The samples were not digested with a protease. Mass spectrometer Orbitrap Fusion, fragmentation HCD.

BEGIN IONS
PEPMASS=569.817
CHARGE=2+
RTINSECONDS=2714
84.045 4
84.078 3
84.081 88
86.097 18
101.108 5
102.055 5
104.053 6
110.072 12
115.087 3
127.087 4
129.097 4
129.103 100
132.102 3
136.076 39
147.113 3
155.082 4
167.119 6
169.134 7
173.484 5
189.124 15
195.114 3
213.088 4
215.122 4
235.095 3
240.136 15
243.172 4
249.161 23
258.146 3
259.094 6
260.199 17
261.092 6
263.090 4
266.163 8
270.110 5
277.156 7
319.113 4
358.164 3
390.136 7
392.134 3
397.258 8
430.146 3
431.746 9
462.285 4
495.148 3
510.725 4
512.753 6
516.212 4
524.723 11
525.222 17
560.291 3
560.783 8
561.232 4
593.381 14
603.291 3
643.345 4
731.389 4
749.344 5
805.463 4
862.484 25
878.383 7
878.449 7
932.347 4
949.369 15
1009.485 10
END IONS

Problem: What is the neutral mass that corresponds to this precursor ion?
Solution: 1137.619 Da. Working: subtract the proton mass 1.00728 from the m/z, then multiply by 2.

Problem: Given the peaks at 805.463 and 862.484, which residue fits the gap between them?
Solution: The gap equals 57.021 and corresponds to glycine (G), which has a residue mass of 57.021.

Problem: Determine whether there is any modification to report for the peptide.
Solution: No reportable modification.

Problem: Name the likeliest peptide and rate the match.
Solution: YLGPDPVHKL (0.99)

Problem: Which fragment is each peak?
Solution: {"imm K-NH3": 84.081, "imm L/I": 86.097, "imm K": 101.108, "imm H": 110.072, "y1": 132.102, "imm Y": 136.076, "y2-NH3": 243.172, "a2": 249.161, "y2": 260.199, "internal GPD": 270.110, "b2": 277.156, "y3": 397.258, "y8++": 431.746, "internal PVHK": 462.285, "y5": 593.381, "y7": 805.463, "y8": 862.484}

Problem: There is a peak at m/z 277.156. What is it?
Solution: Peak m/z 277.156 -> b2: the first 2 residues (YL), charge 1+.